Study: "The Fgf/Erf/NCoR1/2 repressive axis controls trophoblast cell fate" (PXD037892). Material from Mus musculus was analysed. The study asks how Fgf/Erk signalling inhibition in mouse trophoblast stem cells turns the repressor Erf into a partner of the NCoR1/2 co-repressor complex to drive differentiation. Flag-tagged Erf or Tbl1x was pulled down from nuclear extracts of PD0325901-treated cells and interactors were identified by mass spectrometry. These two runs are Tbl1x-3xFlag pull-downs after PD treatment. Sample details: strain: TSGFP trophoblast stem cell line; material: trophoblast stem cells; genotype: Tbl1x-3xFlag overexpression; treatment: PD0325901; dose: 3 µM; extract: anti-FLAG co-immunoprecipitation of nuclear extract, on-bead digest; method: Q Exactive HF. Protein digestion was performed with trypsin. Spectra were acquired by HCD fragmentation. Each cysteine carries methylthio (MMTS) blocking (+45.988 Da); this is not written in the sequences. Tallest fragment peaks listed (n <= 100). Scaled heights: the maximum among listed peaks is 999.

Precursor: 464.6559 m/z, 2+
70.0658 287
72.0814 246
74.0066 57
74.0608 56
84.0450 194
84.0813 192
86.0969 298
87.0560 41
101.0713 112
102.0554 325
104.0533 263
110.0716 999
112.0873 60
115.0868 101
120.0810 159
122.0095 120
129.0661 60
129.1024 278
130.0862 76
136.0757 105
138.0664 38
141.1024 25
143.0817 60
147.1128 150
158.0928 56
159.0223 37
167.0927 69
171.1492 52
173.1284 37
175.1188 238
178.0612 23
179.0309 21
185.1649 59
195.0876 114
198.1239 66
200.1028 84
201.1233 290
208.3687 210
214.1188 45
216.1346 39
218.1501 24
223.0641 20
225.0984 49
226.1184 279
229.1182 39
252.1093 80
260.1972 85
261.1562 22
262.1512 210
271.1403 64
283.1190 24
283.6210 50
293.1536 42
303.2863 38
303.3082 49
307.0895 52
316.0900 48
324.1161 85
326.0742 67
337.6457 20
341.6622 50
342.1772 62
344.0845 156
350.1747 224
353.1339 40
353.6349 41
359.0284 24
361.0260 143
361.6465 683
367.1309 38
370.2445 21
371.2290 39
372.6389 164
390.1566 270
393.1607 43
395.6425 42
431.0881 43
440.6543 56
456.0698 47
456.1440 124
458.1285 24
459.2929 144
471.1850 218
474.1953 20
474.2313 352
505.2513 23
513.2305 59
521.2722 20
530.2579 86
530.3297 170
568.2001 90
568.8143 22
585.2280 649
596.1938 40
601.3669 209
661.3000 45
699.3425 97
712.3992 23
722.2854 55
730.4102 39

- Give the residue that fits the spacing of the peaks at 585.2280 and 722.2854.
  The distance between the peaks is 137.0574, which fits the residue mass of histidine (H), 137.0589.

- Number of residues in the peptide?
  It contains 7 residues.

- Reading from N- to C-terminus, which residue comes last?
  Arginine, R.

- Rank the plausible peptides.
  CGHNFCR
Conf.: 99%
Runners-up: none close

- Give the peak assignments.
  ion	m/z
immonium H	110.0716
y5++	361.6465
y4	585.2280
y6++	390.1566
y1	175.1188
y3	471.1850
immonium F	120.0810
b3	344.0845
parent-NH3++	456.1440
a1	122.0095
y4-NH3	568.2001
y2	324.1161
b3-H2O	326.0742
immonium R-NH3	112.0873
y1-NH3	158.0928
y5	722.2854
y2-NH3	307.0895
a3	316.0900
immonium N	87.0560
y5-NH3++	353.1339
b4	458.1285
a2	179.0309
Likely also present: SKAENMEAAAQLK, charge 3, m/z 464.24; its peaks: y1 147.1128, b2 216.1346, y2 260.1972, y4 459.2929, b5 530.2579, y5 530.3297, y6 601.3669, b6 661.3000, y7 730.4102